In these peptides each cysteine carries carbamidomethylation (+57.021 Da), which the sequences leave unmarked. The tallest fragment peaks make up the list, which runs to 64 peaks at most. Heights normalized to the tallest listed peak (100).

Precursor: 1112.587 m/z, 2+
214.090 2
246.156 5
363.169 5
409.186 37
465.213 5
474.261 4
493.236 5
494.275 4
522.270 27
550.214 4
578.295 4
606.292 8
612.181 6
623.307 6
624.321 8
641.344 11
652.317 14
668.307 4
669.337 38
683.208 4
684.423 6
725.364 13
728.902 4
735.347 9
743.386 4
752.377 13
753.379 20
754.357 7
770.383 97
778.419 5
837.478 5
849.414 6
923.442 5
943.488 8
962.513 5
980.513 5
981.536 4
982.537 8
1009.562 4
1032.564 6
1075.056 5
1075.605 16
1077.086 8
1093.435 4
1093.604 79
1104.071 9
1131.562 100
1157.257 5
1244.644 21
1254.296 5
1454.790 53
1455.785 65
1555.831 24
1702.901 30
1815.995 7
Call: NFFLFTPLLPSVTN[Deamidated]GTVEAR
Probability: 75%
Precursor neutral mass: 2223.159 Da
Peak labels:
214.090 2 ?
246.156 5 y2+
363.169 5 ?
409.186 37 b3+
465.213 5 ?
474.261 4 y4+
493.236 5 ?
494.275 4 a4+
522.270 27 b4+
550.214 4 ?
578.295 4 ?
606.292 8 ?
612.181 6 ?
623.307 6 ?
624.321 8 ?
641.344 11 a5+
652.317 14 b5-NH3+
668.307 4 ?
669.337 38 b5+
683.208 4 ?
684.423 6 ?
725.364 13 ?
728.902 4 ?
735.347 9 ?
743.386 4 ?
752.377 13 b6-H2O+
753.379 20 ?
754.357 7 ?
770.383 97 b6+
778.419 5 y15++
837.478 5 ?
849.414 6 ?
923.442 5 ?
943.488 8 ?
962.513 5 b8-H2O+
980.513 5 b8+
981.536 4 ?
982.537 8 ?
1009.562 4 ?
1032.564 6 ?
1075.056 5 ?
1075.605 16 b9-H2O+
1077.086 8 ?
1093.435 4 ?
1093.604 79 b9+
1104.071 9 prec-NH3++
1131.562 100 y11+
1157.257 5 ?
1244.644 21 y12+
1254.296 5 ?
1454.790 53 y14+
1455.785 65 y14+ 13C
1555.831 24 y15+
1702.901 30 y16+
1815.995 7 y17+

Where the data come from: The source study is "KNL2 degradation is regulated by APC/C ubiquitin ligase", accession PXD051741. Organism: Arabidopsis thaliana. GS-tagged KNL2 was affinity-purified on IgG magnetic beads from PSB-D cell extracts, separated by SDS-PAGE, and the gel lanes were sliced and digested in-gel with trypsin. Peptides were run on a C18 nanoLC coupled to a maXis plus UHR-QTOF with DDA and CID. Conditions of this sample: extract: IgG bead affinity purification, in-gel tryptic digest. Enzymatic digestion was performed using trypsin. Instrument for these spectra: maXis.